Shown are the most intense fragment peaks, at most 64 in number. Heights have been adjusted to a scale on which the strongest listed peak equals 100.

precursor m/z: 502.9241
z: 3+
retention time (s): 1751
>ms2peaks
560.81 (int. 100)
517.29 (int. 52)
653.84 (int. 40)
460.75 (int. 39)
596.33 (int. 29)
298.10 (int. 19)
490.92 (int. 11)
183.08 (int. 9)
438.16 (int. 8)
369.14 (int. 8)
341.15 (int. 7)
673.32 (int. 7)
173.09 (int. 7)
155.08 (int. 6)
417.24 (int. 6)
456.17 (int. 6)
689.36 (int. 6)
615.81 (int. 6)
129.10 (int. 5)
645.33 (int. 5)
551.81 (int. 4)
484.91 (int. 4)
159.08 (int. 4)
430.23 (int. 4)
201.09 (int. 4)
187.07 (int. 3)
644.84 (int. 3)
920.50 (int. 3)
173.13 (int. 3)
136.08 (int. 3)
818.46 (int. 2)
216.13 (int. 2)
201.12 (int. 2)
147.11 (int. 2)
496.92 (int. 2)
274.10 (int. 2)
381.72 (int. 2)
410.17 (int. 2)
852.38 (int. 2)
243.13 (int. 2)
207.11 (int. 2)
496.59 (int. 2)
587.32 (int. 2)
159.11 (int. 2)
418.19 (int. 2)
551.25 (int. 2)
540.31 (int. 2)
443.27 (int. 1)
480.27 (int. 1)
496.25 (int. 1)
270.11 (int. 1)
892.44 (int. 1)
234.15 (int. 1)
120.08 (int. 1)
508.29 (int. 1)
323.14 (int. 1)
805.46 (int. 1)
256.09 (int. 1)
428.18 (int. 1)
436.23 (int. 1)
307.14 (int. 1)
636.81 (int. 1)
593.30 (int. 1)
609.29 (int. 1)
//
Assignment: EADASLSALRVSC[Carbamidomethyl]K, probability 0.99
Elemental formula: C61H107N19O23S; Bond coverage: 10 of 13
Identified fragments: 129.10 [y1-H2O], 147.11 [y1], 159.08 [AS internal], 173.09 [a2], 173.13 [SL-CO internal], 183.08 [b2-H2O], 187.07 [AD internal], 201.09 [b2], 201.12 [SL internal], 256.09 [DAS-H2O internal], 274.10 [DAS internal], 298.10 [b3-H2O], 307.14 [y2], 369.14 [b4-H2O], 381.72 [y6++], 417.24 [y7++], 436.23 [y12+++], 456.17 [b5-H2O], 460.75 [y8++], 496.92 [p-H2O+++], 508.29 [y9-H2O++], 517.29 [y9++], 551.81 [y10-H2O++], 560.81 [y10++], 587.32 [y11-H2O++], 596.33 [y11++], 644.84 [y12-H2O++], 645.33 [y12-NH3++], 653.84 [y12++], 689.36 [y13++], 920.50 [y8]

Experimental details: Recorded for this sample: run type: standard. Peptide fragmentation: HCD. Material: synthetic peptides.